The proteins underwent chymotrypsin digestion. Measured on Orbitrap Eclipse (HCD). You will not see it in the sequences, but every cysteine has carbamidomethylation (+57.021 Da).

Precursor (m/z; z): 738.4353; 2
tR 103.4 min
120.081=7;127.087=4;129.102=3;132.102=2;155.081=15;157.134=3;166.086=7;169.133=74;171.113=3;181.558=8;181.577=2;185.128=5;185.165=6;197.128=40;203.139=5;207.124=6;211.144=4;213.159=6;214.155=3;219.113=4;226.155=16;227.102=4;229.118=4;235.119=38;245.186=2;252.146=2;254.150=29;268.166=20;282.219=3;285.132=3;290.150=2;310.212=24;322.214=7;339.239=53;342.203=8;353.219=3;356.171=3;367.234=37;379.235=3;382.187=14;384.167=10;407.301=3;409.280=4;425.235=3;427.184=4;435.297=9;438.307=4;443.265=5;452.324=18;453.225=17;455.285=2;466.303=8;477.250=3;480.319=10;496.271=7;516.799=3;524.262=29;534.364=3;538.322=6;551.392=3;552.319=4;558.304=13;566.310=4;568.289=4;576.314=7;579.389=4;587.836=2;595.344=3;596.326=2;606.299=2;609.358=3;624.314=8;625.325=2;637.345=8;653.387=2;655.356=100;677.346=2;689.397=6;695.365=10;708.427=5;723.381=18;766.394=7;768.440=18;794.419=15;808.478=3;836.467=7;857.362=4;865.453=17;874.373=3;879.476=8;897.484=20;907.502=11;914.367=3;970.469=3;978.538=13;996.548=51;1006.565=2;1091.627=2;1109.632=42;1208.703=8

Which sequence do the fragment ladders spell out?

The precursor appears at m/z 738.4353 with charge 2+; its neutral mass is 1474.856 Da.

y ladder, starting at 19.018 for water plus a proton, read from the C-terminus:
y1 132.102: +113.084 = L/I
y2 203.139: +71.037 = A
y(n) 558.304: +355.165 = a stretch that the mass alone does not identify
y(n) 655.356: +97.052 = P
y(n) 768.440: +113.084 = L/I
y(n) 897.484: +129.044 = E
y(n) 996.548: +99.064 = V
y(n) 1109.632: +113.084 = L/I
y(n) 1208.703: +99.071 = V
Interval from the last y ion to the full peptide (MH+): 267.16 = a stretch that the mass alone does not identify

b ladder (N-terminus first), start = proton (1.007):
b2 171.113: +170.106 = possibly A + V, or G + L/I
b3 268.166: +97.053 = P
b4 367.234: +99.068 = V
b5 480.319: +113.085 = L/I
b6 579.389: +99.070 = V
b7 708.427: +129.038 = E

These singly charged ions give only part of the sequence: {170.106}PVLVELP{355.165}AL. Each L may be isoleucine.

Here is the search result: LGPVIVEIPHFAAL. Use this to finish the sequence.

LG accounts for the 170.106 gap (calc. 170.106).
HFA accounts for the 355.165 gap (calc. 355.164).
Peptide mass: 1474.855 Da (calculated).

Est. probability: 99%
Fragment annotation: 132.10 -> y1; 203.14 -> y2; 558.30 -> y5; 655.36 -> y6; 768.44 -> y7; 897.48 -> y8; 996.55 -> y9; 1109.63 -> y10; 1208.70 -> y11; 653.39 -> y12^2; 171.11 -> b2; 268.17 -> b3; 367.23 -> b4; 480.32 -> b5; 579.39 -> b6; 708.43 -> b7; 185.13 -> y2-H2O; 879.48 -> y8-H2O; 978.54 -> y9-H2O; 1091.63 -> y10-H2O; 339.24 -> a4; 452.32 -> a5; 551.39 -> a6; 254.15 -> int(GPV); 290.15 -> int(FAA); 310.21 -> int(PVI); 342.20 -> int(IVE); 356.17 -> int(HFA); 382.19 -> int(PHF); 409.28 -> int(PVIV); 453.23 -> int(PHFA); 455.29 -> int(IVEI); 524.26 -> int(PHFAA); 538.32 -> int(PVIVE); 120.08 -> immonium F